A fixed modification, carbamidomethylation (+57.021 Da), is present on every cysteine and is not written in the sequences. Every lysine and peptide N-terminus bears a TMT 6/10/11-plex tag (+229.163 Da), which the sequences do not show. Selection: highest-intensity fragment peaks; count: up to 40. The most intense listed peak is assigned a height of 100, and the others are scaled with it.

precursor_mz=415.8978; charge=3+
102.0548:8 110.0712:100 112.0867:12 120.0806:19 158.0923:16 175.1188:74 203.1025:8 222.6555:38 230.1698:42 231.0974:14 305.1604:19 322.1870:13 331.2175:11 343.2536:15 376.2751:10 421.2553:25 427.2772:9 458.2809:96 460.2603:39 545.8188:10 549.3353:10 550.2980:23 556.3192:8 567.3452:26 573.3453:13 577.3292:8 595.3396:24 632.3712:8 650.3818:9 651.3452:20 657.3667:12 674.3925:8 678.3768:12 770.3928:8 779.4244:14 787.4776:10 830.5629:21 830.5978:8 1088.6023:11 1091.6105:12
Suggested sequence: LDHTEVFR
Conf.: 0.99
Mods: only the fixed ones
Molecular formula: C53[13C]4H89N14[15N]O16
Calculated monoisotopic mass: 1244.6716 Da
Mass error: -0.0 ppm
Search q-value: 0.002
Species: Homo sapiens
Observed mass: 1244.672 Da
Order taken from the database: none
Identified fragments: 102.0548 is immonium E, 110.0712 is immonium H, 112.0867 is immonium R-17, 120.0806 is immonium F, 158.0923 is y1-17, 175.1188 is y1, 203.1025 is internal-TE-28, 230.1698 is intact tag, 231.0974 is internal-TE, 305.1604 is y2-17, 322.1870 is y2, 343.2536 is b1, 421.2553 is y3, 458.2809 is b2, 550.2980 is y4, 567.3452 is a3, 577.3292 is b3-18, 595.3396 is b3, 651.3452 is y5, 678.3768 is b4-18, 770.3928 is y6-18

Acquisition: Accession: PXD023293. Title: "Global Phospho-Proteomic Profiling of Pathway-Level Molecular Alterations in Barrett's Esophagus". Species sampled: Homo sapiens. Recorded for this sample: material: esophageal biopsy; multiplexed: Barrett's esophagus, paired adjacent normal and non-Barrett's control biopsies. Protease used: trypsin. The measurements were made on Q Exactive HF-X. Charge deconvolution was applied to those fragments whose charge was readable.